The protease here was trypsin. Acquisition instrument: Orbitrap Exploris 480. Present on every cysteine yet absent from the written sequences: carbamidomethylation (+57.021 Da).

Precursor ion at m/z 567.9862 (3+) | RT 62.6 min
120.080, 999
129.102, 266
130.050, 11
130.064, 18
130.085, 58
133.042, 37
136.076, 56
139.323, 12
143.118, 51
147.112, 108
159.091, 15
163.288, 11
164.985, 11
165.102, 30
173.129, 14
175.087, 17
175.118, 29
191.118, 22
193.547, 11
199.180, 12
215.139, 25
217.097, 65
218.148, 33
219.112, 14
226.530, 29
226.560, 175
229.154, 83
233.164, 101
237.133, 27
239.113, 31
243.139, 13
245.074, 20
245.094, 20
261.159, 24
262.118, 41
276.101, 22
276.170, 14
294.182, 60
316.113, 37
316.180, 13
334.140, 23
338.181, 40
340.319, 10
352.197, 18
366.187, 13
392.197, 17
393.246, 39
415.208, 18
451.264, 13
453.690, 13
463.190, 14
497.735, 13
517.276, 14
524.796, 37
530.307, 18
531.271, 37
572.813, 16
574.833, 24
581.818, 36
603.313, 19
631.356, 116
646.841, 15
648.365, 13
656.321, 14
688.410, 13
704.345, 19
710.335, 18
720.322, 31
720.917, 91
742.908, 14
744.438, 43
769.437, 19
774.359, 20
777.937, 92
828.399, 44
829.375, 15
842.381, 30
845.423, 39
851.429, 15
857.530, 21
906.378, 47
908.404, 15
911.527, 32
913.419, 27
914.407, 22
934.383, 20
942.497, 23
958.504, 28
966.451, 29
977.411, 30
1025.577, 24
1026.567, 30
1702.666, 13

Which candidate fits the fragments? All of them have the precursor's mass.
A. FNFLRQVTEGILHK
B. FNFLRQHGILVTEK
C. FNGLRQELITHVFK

FNGLRQELITHVFK, candidate C.

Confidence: almost certain, 99%
Ion assignments: imm. F (120.08), y1-H2O (129.10), y1-NH3 (130.09), y1 (147.11), internal IT (215.14), internal HV (237.13), internal TH (239.11), b2-NH3 (245.09), b2 (262.12), y2-H2O (276.17), y2 (294.18), y5(2+) (316.18), internal THV (338.18), internal ITH (352.20), y3 (393.25), internal ITHV (451.26), y4 (530.31), y5 (631.36), b11-NH3(2+) (646.84), y12(2+) (720.92), y6 (744.44), y13(2+) (777.94), b7-NH3 (828.40), b7 (845.42), y7 (857.53), b8 (958.50)